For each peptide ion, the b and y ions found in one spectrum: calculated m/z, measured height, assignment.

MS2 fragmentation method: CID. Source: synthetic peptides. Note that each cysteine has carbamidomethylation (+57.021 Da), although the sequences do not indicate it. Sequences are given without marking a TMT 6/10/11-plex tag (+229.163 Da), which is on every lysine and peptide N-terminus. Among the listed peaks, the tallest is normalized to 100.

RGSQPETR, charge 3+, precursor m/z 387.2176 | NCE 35
#1 175.119/7 y1
#2 193.639/2 b1^2+
#3 251.635/8 y4^2+
#4 265.666/3 b3^2+
#5 276.167/73 y2
#6 315.664/12 y5^2+
#7 329.695/14 b4^2+
#8 359.180/2 y6^2+
#9 378.222/12 b5^2+
#10 405.209/1 y3
#11 442.743/100 b6^2+
#12 443.293/73 b2
#13 493.267/11 b7^2+
#14 502.262/36 y4
#15 530.325/4 b3
#16 658.383/2 b4

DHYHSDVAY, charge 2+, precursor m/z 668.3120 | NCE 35
#1 345.197/6 b1
#2 391.693/7 b4^2+
#3 435.209/6 b5^2+
#4 482.256/4 b2
#5 492.722/71 b6^2+
#6 542.256/100 b7^2+
#7 554.246/2 y5
#8 577.775/81 b8^2+
#9 645.319/16 b3
#10 691.305/4 y6
#11 782.378/12 b4
#12 854.368/2 y7
#13 869.410/2 b5
#14 984.437/2 b6
#15 991.427/3 y8

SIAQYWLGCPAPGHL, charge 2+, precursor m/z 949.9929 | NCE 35
#1 269.161/3 y2
#2 317.202/3 b1
#3 326.182/3 y3
#4 423.235/61 y4
#5 430.286/8 b2
#6 494.272/3 y5
#7 501.323/8 b3
#8 591.325/28 y6
#9 629.382/17 b4
#10 635.805/1 y11^2+
#11 699.835/2 y12^2+
#12 735.353/3 y13^2+
#13 751.356/3 y7
#14 791.895/3 y14^2+
#15 792.445/46 b5
#16 808.377/24 y8
#17 884.446/59 b14^2+
#18 921.461/37 y9
#19 978.525/31 b6
#20 1091.609/47 b7
#21 1107.540/12 y10
#22 1148.630/19 b8
#23 1270.604/9 y11
#24 1308.661/64 b9
#25 1398.662/3 y12
#26 1405.714/2 b10
#27 1469.699/8 y13
#28 1476.751/100 b11
#29 1582.783/3 y14
#30 1630.825/11 b13

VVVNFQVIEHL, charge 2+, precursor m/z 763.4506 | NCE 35
#1 269.161/19 y2
#2 329.239/6 b1
#3 398.203/11 y3
#4 428.307/13 b2
#5 500.267/2 y8^2+
#6 511.287/9 y4
#7 527.375/13 b3
#8 549.801/2 y9^2+
#9 599.335/4 y10^2+
#10 610.356/9 y5
#11 641.418/57 b4
#12 697.903/100 b10^2+
#13 738.414/5 y6
#14 788.487/16 b5
#15 885.483/6 y7
#16 916.545/36 b6
#17 999.526/5 y8
#18 1015.614/54 b7
#19 1098.594/6 y9
#20 1128.698/58 b8
#21 1197.663/6 y10
#22 1257.740/80 b9

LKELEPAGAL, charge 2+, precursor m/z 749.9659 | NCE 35
#1 343.254/2 b1
#2 428.250/24 y5
#3 536.344/68 b5^2+
#4 557.293/1 y6
#5 584.871/10 b6^2+
#6 620.389/48 b7^2+
#7 648.900/68 b8^2+
#8 670.377/16 y7
#9 684.419/100 b9^2+
#10 700.512/4 b2
#11 829.555/6 b3
#12 942.639/9 b4
#13 1071.681/57 b5
#14 1156.677/3 y9
#15 1239.771/2 b7